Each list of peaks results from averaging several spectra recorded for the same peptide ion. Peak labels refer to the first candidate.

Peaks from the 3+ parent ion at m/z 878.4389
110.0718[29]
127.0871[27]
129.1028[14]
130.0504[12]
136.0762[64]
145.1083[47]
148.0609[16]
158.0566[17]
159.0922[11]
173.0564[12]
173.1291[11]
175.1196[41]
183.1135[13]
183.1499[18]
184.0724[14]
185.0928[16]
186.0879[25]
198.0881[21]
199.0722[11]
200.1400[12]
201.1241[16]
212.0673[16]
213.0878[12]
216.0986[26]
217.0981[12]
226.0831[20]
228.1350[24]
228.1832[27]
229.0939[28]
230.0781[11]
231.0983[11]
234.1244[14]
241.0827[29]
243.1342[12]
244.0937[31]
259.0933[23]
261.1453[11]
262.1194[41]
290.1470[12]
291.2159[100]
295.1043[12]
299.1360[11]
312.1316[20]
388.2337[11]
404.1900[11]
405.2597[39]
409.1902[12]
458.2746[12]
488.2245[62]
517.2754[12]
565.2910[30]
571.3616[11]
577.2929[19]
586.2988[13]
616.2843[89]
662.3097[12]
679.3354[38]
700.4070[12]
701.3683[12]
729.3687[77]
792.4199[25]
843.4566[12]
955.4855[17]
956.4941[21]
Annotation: y1+ +K[iTRAQ4plex] at 291.2159, y2+ +N at 405.2597, y3+ +C[Carbamidomethyl] at 565.2910, y4+ +N at 679.3354, y5+ +L at 792.4199, y6+ +Y at 955.4855, b3+ +[iTRAQ4plex]-NND at 488.2245, b4+ +Q at 616.2843, b5+ +L at 729.3687, b7+ +LN at 956.4941, y2-NH3+ at 388.2337, y4-NH3+ at 662.3097, a5+ at 701.3683, FNF internal at 409.1902, immonium Y at 136.0762, cleaved tag at 145.1083
Sequence: [iTRAQ4plex]-NNDQLLNNTVFNFYLNC[Carbamidomethyl]NK[iTRAQ4plex], confident
Elemental formula: C110[13C]6H177N31[15N]2O35S | Intensity explained: 44% | Cleavages seen: 10 of 18

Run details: Sample from Plasmodium falciparum. The method of fragmentation was HCD.